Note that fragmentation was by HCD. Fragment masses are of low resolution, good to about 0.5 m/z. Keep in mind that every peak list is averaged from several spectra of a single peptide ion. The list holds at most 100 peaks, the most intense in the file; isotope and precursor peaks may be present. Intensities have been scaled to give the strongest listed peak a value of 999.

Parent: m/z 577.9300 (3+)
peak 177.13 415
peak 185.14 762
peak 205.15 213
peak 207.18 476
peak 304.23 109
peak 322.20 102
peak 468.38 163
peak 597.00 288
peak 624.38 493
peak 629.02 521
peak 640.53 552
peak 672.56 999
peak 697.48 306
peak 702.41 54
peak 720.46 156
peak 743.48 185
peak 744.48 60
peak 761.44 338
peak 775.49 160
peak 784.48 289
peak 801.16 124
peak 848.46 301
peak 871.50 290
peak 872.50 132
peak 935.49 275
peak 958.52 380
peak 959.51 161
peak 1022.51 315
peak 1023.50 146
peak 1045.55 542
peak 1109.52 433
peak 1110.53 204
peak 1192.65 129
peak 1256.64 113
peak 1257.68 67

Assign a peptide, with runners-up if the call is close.
LAGFSFSSSSHSSM[Oxidation]QR
Est. probability: 99%
Other candidates: n/a

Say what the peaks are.
b2 (185.14); y8(2+) (468.38); y5 (624.38); y11(2+) (629.02); y12(2+) (672.56); y6-H2O (743.48); y6 (761.44); y15-H2O(2+) (801.16); y7 (848.46); y8 (935.49); y9 (1022.51); y9+i (1023.50); y10 (1109.52); y10+i (1110.53); y11 (1256.64); y11+i (1257.68)

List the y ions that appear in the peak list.
y5, y6, y7, y8, y9, y10, y11 and y12.

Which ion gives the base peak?
Identity of m/z 672.56: y12(2+) - the last 12 residues (SFSSSSHSSMQR), charge 2+.